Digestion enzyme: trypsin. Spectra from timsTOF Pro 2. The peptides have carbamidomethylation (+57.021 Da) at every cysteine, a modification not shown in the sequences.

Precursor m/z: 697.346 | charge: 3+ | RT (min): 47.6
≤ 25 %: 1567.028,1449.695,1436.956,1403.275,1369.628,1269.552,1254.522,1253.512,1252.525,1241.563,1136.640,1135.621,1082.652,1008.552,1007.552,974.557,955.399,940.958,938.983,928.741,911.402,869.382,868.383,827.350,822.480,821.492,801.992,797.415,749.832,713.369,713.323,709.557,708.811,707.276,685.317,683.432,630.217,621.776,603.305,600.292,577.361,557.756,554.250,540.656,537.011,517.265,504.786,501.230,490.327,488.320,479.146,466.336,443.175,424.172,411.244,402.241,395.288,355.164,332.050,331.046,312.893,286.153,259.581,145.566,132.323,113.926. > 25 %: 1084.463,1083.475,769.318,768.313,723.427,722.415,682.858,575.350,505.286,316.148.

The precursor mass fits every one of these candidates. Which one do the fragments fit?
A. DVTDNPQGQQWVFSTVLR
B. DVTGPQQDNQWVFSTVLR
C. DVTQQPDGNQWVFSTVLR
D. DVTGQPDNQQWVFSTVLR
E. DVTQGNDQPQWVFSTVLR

D, DVTGQPDNQQWVFSTVLR. Count of matched b and y ions: 12 for A, 12 for B, 11 for C, 14 for D and 12 for E.

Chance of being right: 0.99
Fragment matches:
- y4, 488.320
- y5, 575.350
- y6, 722.415
- y7, 821.492
- y7^2, 411.244
- y8, 1007.552
- y9, 1135.621
- b3, 316.148
- b5, 501.230
- b7, 713.323
- b8, 827.350
- b9, 955.399
- b10, 1083.475
- b11, 1269.552
- y7-H2O^2, 402.241
- b4-H2O, 355.164
- b11-NH3, 1252.525
- a7, 685.317